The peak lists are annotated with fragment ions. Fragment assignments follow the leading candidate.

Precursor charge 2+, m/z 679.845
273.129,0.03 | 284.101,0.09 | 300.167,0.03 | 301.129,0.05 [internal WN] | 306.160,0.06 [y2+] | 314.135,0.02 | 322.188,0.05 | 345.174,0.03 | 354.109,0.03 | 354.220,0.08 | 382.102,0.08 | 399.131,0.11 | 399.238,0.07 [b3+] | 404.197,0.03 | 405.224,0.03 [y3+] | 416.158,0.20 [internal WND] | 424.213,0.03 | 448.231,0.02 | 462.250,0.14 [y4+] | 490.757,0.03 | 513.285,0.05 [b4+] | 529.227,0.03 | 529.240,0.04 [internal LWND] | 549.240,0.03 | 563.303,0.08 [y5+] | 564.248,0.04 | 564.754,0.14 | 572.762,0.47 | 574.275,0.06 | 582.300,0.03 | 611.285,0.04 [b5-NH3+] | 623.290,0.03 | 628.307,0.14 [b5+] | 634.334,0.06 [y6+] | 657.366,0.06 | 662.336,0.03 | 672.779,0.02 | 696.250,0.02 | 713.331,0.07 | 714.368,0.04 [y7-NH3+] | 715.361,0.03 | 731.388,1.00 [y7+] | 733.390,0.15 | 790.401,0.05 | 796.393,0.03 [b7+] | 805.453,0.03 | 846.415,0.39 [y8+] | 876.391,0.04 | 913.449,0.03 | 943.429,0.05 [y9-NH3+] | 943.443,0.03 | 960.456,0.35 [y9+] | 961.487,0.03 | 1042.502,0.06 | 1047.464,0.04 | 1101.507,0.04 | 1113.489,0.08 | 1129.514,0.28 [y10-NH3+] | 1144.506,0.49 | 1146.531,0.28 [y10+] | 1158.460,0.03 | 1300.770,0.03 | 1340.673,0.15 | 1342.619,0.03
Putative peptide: VLWNDPATGVMR
Match probability: 99%
Modifications: none | Formula: C60H95N17O17S | Share of listed intensity explained: 53% | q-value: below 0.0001 | Residues whose order the peaks leave open: V1-L2, M11-R12

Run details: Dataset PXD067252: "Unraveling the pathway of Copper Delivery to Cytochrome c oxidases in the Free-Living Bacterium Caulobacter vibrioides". Sample species: Caulobacter vibrioides NA1000. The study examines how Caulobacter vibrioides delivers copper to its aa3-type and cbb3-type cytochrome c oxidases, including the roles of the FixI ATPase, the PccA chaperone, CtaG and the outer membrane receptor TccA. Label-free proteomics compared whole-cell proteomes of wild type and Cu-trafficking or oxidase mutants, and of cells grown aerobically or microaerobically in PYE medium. Recorded for this sample: strain: NA1000; material: whole cells. Enzyme used for proteolysis: trypsin. The mass spectrometer was timsTOF Pro.